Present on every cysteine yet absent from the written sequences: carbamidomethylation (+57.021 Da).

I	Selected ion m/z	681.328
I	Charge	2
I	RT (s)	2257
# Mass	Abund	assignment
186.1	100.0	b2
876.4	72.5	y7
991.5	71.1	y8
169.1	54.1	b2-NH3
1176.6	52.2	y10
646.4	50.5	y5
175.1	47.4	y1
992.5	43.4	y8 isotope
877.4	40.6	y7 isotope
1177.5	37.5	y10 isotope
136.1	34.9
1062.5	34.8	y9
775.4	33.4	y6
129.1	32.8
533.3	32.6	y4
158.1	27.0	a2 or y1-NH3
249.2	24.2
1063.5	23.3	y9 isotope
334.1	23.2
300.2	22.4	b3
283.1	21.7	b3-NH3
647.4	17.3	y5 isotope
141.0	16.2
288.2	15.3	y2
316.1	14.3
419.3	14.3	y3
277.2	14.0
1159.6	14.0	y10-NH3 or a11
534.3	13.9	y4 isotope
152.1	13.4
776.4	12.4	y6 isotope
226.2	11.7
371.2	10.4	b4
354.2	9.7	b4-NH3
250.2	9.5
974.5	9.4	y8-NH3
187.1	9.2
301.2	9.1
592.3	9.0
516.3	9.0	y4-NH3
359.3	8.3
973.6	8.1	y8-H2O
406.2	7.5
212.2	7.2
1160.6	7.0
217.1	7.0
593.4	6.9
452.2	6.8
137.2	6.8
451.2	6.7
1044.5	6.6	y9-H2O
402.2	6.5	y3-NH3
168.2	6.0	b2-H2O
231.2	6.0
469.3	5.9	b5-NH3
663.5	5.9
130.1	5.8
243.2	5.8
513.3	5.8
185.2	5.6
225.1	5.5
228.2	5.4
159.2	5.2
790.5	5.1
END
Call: GQNADTEINMIR
Confidence: firm, 99%
Formula: C54H92N18O21S; Backbone bonds with an ion: 10 of 11; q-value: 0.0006; Neutral mass: 1360.641 Da; Order taken from the database: G1-Q2

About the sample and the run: The origin of the sample is Flavobacterium sp. 316. The study asks how rhizosphere Flavobacterium acquire phosphorus. The model strain Flavobacterium johnsoniae DSM2064 was grown in triplicate cultures in minimal medium with replete or deplete phosphate, and proteins were analysed by label-free shotgun proteomics. Experimental condition: strain: DSM2064 (UW101); treatment: phosphate deplete; dose: 50 µM KH2PO4; medium: Minimal A medium with glucose. The proteins had been digested by trypsin. MS/MS acquired on Orbitrap Fusion ETD. Low-resolution MS/MS; allow 0.5 m/z on fragment masses.